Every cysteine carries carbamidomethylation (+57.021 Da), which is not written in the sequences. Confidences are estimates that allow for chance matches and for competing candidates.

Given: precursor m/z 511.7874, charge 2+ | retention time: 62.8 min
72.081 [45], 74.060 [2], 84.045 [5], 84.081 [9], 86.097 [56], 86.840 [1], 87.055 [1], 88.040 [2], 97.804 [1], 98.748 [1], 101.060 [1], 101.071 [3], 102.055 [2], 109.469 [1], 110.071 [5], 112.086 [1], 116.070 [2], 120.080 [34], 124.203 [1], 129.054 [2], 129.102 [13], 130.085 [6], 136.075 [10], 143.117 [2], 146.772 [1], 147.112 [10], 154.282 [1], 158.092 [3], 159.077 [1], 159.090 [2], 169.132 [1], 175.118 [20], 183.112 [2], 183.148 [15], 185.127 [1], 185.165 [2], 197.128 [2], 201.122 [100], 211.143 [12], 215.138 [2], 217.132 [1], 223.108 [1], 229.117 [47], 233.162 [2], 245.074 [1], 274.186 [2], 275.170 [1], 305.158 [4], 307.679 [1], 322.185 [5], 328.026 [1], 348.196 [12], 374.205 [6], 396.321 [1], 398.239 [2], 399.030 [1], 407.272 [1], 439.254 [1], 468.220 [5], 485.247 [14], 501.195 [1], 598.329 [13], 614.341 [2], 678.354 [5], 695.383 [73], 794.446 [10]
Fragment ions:
m/z 201.122: a2
m/z 695.383: y5
m/z 86.097: L/I immonium
m/z 229.117: b2
m/z 72.081: V immonium
m/z 120.080: F immonium
m/z 175.118: y1
m/z 183.148: internal PL-CO
m/z 485.247: y3
m/z 598.329: y4
m/z 348.196: y5²⁺
m/z 211.143: internal PL
m/z 794.446: y6
m/z 136.075: Y immonium
m/z 374.205: internal PLY
m/z 468.220: y3-NH3
m/z 678.354: y5-NH3
m/z 322.185: y2
m/z 305.158: y2-NH3
m/z 158.092: y1-NH3
m/z 197.128: internal VP
m/z 88.040: a1
m/z 169.132: internal VP-CO
m/z 112.086: R-NH3 immonium
Rank 1: DIVPLYFR
P(correct): 0.99
Modified residues: none | Molecular formula: C50H75N11O12 | Theoretical neutral mass: 1021.5597 Da | Error: +0.6 ppm | Matched intensity: 83% | Bond coverage: 6 of 7 | Source protein: HSF-type DNA-binding domain-containing protein (PHATRDRAFT_43363, B7FS04) | Species: Phaeodactylum tricornutum

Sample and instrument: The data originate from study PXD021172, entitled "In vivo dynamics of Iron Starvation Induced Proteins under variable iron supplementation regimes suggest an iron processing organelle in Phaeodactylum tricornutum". The sample derives from Phaeodactylum tricornutum. The protease here was trypsin. Source instrument: Q Exactive Plus.